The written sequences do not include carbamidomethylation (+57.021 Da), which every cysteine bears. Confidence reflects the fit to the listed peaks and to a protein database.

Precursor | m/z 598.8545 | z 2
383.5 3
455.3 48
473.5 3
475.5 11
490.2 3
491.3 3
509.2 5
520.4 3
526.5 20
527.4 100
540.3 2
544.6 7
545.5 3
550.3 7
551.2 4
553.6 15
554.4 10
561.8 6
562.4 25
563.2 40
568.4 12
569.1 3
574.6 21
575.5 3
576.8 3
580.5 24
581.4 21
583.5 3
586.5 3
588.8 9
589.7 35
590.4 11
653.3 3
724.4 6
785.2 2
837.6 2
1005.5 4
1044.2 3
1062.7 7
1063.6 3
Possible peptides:
* K[Label:13C(6)]GPALAIQSGDK[Label:13C(6)] (confident, 99%)
Formula: C39[13C]12H89N15O17; Calculated monoisotopic mass: 1195.6963 Da; Mass error: -1.6 ppm; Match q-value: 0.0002; Neutral mass: 1195.694 Da; Order not fixed by the main ion series: P3-A4, Q8-K12
Labelled peaks:
- 540.3: y(5)+
- 653.3: y(6)+
- 724.4: y(7)+
- 837.6: y(8)+
- 1005.5: y(10)+
- 1062.7: y(11)+
- 473.5: b(5)+
- 526.5: b(6)-H2O+
- 527.4: b(6)-NH3+
- 455.3: b(5)-H2O+ or y(9)++
- 589.7: parent-H2O++
- 1063.6: y(11)+ iso1

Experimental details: Organism: Mus musculus. Sample details: strain: TtT/GF; material: cultured cells; silac mix: vehicle (light) and SB431542 TGFβ receptor I inhibitor (heavy); fraction: fraction 19. The peptides result from digestion with trypsin. The instrument was LTQ Orbitrap. MS2 resolution: low (0.5 m/z tolerance).